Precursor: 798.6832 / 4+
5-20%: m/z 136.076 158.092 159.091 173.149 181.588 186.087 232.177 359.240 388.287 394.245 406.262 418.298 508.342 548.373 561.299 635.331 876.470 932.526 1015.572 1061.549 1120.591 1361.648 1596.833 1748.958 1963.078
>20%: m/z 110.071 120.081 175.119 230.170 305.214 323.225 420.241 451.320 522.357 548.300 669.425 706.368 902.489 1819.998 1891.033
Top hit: (+304.21)-DQPLSGIPGRPAPGTAAANANDFFAK(+304.21) - 90%
Mods: a TMTpro tag on the N-terminus and a TMTpro tag on K26
Monoisotopic mass: 3190.7020 Da
Error: +0.5 ppm
Matched intensity: 55%
Bonds covered: 10 of 25
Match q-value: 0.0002
Species: Mus musculus
Measured neutral mass: 3190.704 Da
Residues the ladder does not order: P3-G6, P8-T15, A18-F23
Explained peaks: 451.32 y1, 548.30 b2, 522.36 y2, 120.08 imm. F, 902.49 b6, 305.21 whole tag, 420.24 b1, 1891.03 b17, 669.43 y3, 1820.00 b16, 1748.96 b15, 1015.57 b7, 158.09 AN-28 internal, 186.09 AN internal

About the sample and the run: The biological source of the sample is Mus musculus. The sample: material: chondrocytes; extract: total protein (unenriched); fraction: 07. Enzymatic digestion was performed using trypsin. Instrument | Orbitrap Fusion Lumos.